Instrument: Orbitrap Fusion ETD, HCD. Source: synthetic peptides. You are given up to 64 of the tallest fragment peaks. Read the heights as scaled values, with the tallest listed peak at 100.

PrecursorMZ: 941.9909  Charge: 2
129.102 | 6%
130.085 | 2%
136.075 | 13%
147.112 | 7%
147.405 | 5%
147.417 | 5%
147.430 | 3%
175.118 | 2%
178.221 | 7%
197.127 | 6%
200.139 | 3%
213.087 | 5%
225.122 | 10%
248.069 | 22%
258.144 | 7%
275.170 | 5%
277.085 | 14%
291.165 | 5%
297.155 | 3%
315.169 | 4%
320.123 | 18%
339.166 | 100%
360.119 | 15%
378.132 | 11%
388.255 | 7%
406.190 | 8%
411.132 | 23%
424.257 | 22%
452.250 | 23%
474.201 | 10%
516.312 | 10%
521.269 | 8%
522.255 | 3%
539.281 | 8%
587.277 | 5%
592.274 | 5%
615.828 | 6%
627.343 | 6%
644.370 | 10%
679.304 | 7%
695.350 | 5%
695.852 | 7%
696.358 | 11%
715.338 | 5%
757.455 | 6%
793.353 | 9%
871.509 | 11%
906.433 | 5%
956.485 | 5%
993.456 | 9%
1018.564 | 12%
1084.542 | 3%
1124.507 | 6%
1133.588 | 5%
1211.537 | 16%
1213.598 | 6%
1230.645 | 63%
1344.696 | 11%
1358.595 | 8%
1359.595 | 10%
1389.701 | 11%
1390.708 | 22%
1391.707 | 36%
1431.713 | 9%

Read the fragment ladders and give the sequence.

Charge 2+ and m/z 941.9909 put the neutral mass of the precursor at 1881.967 Da.

y ladder, starting at 19.018 for water plus a proton, read from the C-terminus:
y1 147.112: +128.094 = K
y2 275.170: +128.058 = Q
y3 388.255: +113.085 = L/I
y4 516.312: +128.057 = Q
y5 644.370: +128.058 = Q
y6 757.455: +113.085 = L/I
y8 1018.564: +261.109 = maybe F + N; order not shown
y9 1133.588: +115.024 = D
y10 1230.645: +97.057 = P
y11 1344.696: +114.051 = N
y12 1431.713: +87.017 = S
What remains between the final y ion and the whole peptide (MH+)? 451.26 = a gap, left open

b fragments, read from the N-terminus, starting with one proton (1.007):
b 225.122: +224.115 = a gap, left open
b 339.166: +114.044 = N
b 452.250: +113.084 = L/I
b 539.281: +87.031 = S

Partial sequence: [gap 224.115]NLSNPD[gap 261.109]LQQLQK. Any L could be I.

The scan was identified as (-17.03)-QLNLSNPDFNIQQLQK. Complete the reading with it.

The gap of 224.115 is (-17.03)-QL, calculated 224.116.
The gap of 261.109 is FN, calculated 261.111.
Peptide mass: 1881.958 Da (calculated).

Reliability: firm, 99%
Ions assigned: 129.102 (y1-H2O) | 130.085 (y1-NH3) | 147.112 (y1) | 197.127 (a2) | 213.087 (int(PD)) | 225.122 (b2) | 258.144 (y2-NH3) | 275.170 (y2) | 297.155 (int(NLS-H2O)) | 315.169 (int(NLS)) | 339.166 (b3) | 388.255 (y3) | 424.257 (a4) | 452.250 (b4) | 474.201 (int(NPDF)) | 516.312 (y4) | 521.269 (b5-H2O) | 522.255 (b5-NH3) | 539.281 (b5) | 587.277 (int(PDFNI)) | 615.828 (y10++) | 627.343 (y5-NH3) | 644.370 (y5) | 715.338 (int(PDFNIQ)) | 757.455 (y6) | 1018.564 (y8) | 1133.588 (y9) | 1230.645 (y10) | 1344.696 (y11) | 1431.713 (y12)
Probably mixed in: SC(+57.02)YLFSMSLNSWDGSK [z=2] - 248.069 (b2) | 291.165 (y3) | 406.190 (y4) | 411.132 (b3) | 592.274 (y5) | 679.304 (y6) | 793.353 (y7) | 906.433 (y8) | 993.456 (y9) | 1124.507 (y10) | 1211.537 (y11) | 1358.595 (y12)